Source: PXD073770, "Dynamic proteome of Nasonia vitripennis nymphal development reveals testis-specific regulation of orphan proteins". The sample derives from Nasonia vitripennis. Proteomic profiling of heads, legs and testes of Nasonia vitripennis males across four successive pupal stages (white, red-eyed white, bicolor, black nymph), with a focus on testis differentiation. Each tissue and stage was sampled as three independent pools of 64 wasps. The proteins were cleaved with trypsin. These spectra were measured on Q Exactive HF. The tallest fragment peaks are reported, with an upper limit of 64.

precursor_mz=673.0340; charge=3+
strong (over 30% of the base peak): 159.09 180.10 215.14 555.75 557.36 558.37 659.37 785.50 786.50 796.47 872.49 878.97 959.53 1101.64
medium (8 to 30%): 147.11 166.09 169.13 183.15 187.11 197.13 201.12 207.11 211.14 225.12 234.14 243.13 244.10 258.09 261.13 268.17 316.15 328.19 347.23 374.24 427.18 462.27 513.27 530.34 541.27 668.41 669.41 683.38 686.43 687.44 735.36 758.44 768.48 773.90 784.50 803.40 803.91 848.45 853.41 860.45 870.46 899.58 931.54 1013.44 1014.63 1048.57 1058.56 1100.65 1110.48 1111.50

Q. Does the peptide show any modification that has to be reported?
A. Modifications to report: none.

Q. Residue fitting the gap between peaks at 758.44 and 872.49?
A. A residue mass of 114.04, that of asparagine (N), matches the observed gap of 114.05.

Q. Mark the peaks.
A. y1 +K 147.11 | y3 +NI 374.24 | y5 +GV 530.34 | y6 +E 659.37 | y7 +V 758.44 | y8 +N 872.49 | y9 +W 1058.56 | b7 683.38 | b8 +I 796.47 | b9 +Y 959.53 | a8 768.48 | a9 931.54 | Imm-W 159.09

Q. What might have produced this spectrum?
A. RPTLASGIYWNVEGVNIK [near certain]

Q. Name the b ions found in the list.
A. b7, b8 and b9.

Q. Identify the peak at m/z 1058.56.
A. The peak at m/z 1058.56 is assigned to y9, which represents the last 9 residues (WNVEGVNIK), charge 1+.